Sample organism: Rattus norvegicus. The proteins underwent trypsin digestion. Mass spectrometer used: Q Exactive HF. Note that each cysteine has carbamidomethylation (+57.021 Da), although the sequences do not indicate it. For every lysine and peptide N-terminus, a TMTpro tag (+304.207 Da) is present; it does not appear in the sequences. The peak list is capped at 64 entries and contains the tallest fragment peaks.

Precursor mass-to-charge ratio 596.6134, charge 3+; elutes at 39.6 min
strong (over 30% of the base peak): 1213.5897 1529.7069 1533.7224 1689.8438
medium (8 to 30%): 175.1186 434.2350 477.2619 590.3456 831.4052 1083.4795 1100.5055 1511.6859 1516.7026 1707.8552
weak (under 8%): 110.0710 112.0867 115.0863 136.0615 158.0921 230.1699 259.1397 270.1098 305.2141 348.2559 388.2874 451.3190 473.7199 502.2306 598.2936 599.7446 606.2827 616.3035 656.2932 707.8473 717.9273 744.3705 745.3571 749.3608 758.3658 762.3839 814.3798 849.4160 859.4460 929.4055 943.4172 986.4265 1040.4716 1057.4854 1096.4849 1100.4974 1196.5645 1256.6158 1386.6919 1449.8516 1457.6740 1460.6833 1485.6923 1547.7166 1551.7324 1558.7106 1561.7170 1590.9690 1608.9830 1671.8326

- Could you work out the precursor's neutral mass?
  The m/z less the proton mass (1.00728), all multiplied by 3, is 1786.818 Da.

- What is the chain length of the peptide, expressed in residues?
  Number of residues: 14.

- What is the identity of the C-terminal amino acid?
  The residue is arginine (R).

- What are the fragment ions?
  175.1186 = y1, 434.2350 = y4, 606.2827 = y6, 762.3839 = y7, 599.7446 = y11²⁺, 656.2932 = y12²⁺, 477.2619 = b2, 590.3456 = b3, 859.4460 = b6, 158.0921 = y1-NH3, 259.1397 = y2-NH3, 744.3705 = y7-H2O, 745.3571 = y7-NH3, 831.4052 = y8-H3PO4, 473.7199 = y9-H3PO4²⁺, 502.2306 = y10-H3PO4²⁺, 1100.5055 = y11-H3PO4, 1213.5897 = y12-H3PO4, 1256.6158 = b10-H3PO4, 707.8473 = b12-H3PO4²⁺, 758.3658 = b13-H3PO4²⁺, 270.1098 = internal PGD, 112.0867 = immonium R-NH3, 305.2141 = whole tag

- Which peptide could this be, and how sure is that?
  1) GDLPGDS(ph)RGDSATR (prob. 99%)

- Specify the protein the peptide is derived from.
  Fibrinogen alpha chain (Fga, P06399), residues 273 to 286; the same sequence is also encoded elsewhere (other genes: 1).